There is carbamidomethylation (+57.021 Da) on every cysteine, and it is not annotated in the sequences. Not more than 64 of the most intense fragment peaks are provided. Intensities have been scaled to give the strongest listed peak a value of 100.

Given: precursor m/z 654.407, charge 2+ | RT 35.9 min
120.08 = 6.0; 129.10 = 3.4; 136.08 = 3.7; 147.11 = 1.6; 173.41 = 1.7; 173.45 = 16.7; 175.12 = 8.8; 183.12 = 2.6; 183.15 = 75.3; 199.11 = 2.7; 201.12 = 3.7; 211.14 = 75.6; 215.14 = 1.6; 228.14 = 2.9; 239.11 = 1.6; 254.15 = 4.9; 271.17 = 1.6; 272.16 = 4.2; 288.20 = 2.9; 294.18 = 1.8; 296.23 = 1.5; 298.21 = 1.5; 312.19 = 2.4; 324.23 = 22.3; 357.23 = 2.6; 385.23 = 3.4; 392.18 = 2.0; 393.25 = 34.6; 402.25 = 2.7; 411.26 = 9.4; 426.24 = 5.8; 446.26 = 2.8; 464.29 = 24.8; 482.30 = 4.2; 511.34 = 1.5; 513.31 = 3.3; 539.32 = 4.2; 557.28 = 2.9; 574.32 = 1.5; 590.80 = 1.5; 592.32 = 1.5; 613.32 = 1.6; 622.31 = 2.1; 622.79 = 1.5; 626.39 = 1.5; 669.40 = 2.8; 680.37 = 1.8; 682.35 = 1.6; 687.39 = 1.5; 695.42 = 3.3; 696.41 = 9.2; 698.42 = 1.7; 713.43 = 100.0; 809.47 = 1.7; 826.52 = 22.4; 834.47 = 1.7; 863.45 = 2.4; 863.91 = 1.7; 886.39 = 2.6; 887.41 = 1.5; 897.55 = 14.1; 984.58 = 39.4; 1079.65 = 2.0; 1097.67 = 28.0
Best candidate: [+26.0157]-ALLSAIPTINIR
ID confidence: 0.85
PTMs: an acetaldehyde adduct on the N-terminus
Calculated monoisotopic mass: 1306.7973 Da
Explained intensity: 85%
Bond coverage: 8 of 11
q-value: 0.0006
Protein's organism: Fusobacterium nucleatum
Precursor neutral mass: 1306.799 Da
Stretches of unproven order: A1-L2, P7-I9
Matched peaks:
175.12  y1
183.15  a2
199.11  internal PT
201.12  internal LS
211.14  b2
215.14  internal TI
228.14  internal IN
254.15  internal LSA-H2O
272.16  internal LSA
288.20  y2
294.18  internal IPT-H2O
296.23  a3
312.19  internal IPT
324.23  b3
393.25  b4-H2O
402.25  y3
411.26  b4
426.24  internal PTIN
464.29  b5-H2O
482.30  b5
539.32  internal PTINI
695.42  y6-H2O
696.41  y6-NH3
713.43  y6
826.52  y7
897.55  y8
984.58  y9
1079.65  y10-H2O
1097.67  y10

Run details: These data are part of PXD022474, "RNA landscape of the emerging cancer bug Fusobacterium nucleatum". The specimen is from Fusobacterium nucleatum subsp. nucleatum ATCC 23726. Sample details: strain: ATCC 23726. Cleaved with trypsin. MS/MS on Orbitrap Fusion, fragmentation by HCD.